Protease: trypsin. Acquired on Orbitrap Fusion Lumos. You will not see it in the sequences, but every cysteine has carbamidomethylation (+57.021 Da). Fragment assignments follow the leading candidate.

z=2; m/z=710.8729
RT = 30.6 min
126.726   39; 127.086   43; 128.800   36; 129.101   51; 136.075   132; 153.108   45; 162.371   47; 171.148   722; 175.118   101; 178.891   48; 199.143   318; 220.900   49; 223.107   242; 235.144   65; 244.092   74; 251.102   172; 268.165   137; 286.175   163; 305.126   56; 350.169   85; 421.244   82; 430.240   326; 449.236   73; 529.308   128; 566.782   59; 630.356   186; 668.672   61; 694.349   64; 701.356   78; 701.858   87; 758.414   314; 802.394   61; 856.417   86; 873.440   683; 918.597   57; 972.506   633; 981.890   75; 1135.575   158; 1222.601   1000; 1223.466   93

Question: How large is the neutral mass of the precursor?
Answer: First m/z − 1.00728, then × 2: 1419.731 Da.

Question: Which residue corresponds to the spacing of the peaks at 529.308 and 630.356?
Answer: With a residue mass of 101.048, threonine (T) matches the gap of 101.048.

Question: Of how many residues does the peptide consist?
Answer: Residues: 13.

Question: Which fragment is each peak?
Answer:
- imm Y, 136.075
- a2, 171.148
- y1, 175.118
- b2, 199.143
- internal SY-CO, 223.107
- internal DQ, 244.092
- internal SY, 251.102
- b3-H2O, 268.165
- b3, 286.175
- internal VSY, 350.169
- a4, 421.244
- y4, 430.240
- b4, 449.236
- y5, 529.308
- y6, 630.356
- y7, 758.414
- y8-NH3, 856.417
- y8, 873.440
- y9, 972.506
- y10, 1135.575
- y11, 1222.601

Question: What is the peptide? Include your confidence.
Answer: VVSYVDQTVGPTR, 99%

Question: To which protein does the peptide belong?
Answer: GldO (gldO, A5FIT2), residues 169 to 181.